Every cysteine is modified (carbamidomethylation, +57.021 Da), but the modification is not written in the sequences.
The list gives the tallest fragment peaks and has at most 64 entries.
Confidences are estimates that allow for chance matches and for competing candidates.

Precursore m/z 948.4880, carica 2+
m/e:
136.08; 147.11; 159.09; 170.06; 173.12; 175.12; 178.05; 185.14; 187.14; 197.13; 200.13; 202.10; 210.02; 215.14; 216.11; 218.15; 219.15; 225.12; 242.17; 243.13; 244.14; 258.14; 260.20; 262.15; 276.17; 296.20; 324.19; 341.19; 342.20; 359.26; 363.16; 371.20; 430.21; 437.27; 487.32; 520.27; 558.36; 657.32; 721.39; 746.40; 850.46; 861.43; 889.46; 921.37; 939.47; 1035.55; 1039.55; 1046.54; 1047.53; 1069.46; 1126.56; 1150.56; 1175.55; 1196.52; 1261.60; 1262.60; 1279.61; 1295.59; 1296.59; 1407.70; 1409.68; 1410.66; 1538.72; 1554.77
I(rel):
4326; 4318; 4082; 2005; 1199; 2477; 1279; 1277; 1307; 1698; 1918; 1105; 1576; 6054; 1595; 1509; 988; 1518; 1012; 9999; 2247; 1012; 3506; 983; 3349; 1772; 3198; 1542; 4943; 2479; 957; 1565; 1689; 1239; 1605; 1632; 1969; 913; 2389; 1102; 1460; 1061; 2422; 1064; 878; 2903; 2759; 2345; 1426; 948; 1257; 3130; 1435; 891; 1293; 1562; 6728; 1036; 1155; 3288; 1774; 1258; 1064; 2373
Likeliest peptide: ELVFKEDGQEYAQVIK
Match confidence: near certain, 99%
Molecular formula: C86H134N20O28; Order not fixed by the main ion series: E1-L2, G8-Q9
Peak identities: {"243.13": "b2", "1279.61": "y11", "215.14": "a2", "342.20": "b3", "136.08": "imm Y", "147.11": "y1", "260.20": "y2", "276.17": "int(FK)", "1407.70": "y12", "324.19": "b3-18", "1150.56": "y10", "1035.55": "y9", "359.26": "y3", "1554.77": "y13", "558.36": "y5", "487.32": "y4", "1262.60": "y11-18 13C", "850.46": "y7", "1175.55": "b10", "1261.60": "y11-18", "746.40": "b6", "861.43": "b7", "363.16": "int(YAQ)"}

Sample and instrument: Taxonomy: Mus musculus. Enzyme: trypsin. Instrument: Q Exactive.